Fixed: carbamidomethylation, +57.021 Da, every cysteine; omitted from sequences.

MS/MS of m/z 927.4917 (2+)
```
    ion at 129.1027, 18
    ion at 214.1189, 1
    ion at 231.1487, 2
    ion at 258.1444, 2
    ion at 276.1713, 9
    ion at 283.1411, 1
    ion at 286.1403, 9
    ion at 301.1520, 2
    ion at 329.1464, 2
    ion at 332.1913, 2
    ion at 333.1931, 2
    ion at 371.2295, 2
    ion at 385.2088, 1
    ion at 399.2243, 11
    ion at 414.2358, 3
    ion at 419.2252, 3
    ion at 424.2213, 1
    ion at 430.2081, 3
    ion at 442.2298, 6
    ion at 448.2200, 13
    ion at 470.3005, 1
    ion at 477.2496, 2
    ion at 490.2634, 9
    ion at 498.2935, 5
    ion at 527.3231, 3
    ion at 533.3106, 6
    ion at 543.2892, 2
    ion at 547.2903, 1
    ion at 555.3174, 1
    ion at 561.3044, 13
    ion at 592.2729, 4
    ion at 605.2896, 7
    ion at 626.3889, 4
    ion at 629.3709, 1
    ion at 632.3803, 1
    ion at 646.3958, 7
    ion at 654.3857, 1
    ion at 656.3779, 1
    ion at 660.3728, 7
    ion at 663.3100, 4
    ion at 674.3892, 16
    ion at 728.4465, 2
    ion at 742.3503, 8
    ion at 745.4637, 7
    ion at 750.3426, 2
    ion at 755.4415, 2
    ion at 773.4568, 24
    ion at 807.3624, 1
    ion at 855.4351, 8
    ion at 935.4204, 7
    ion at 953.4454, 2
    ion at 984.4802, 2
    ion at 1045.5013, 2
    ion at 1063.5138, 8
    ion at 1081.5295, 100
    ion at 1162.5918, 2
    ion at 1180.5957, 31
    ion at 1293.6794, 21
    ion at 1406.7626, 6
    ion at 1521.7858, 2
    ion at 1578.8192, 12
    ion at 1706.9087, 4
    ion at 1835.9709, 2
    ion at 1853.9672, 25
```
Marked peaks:
y1-18 129.10
y2-17 258.14
b2 276.17
GDI internal 286.14
KGD internal 301.15
y3 332.19
b3 333.19
GDII internal 399.22
KGDI internal 414.24
y4 419.23
b4-18 430.21
b4 448.22
PELH internal 477.25
y5 490.26
a5 533.31
b5-18 543.29
b5 561.30
PELHD internal 592.27
y6 605.29
a6 646.40
b6-18 656.38
PELHDA internal 663.31
b6 674.39
y7 742.35
a7 745.46
b7-18 755.44
b7 773.46
y8 855.44
y9 984.48
y10-18 1063.51
y10 1081.53
y11-18 1162.59
y11 1180.60
y12 1293.68
y13 1406.76
y14 1521.79
y15 1578.82
y16 1706.91
Rank 1: FKGDIIVPELHDASGQK (confidence 0.99)
Chemical formula: C83H132N22O26
Theoretical neutral mass: 1852.9683 Da
Mass error: +0.3 ppm
Protein match: Pyruvate carboxylase (SMACR_05967, A0A8S8ZUM7)
Position in protein: 487-503
Order not fixed by the main ion series: G15-K17

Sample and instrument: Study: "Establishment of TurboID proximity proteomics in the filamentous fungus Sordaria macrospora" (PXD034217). The analysed material came from Sordaria macrospora. Recorded for this sample: material: mycelium; medium: Sordaria Westergaard's medium with 50 nM biotin and 40 mg/L arginine; time: 4 days growth; treatment: biotin boost 10 µM, 30 min; extract: biotin affinity purification (Strep-Tactin). Digestion of the proteins employed trypsin. Acquired on Q Exactive HF. Multiply charged fragments may be listed at their singly charged m/z, since the data were charge-deconvoluted.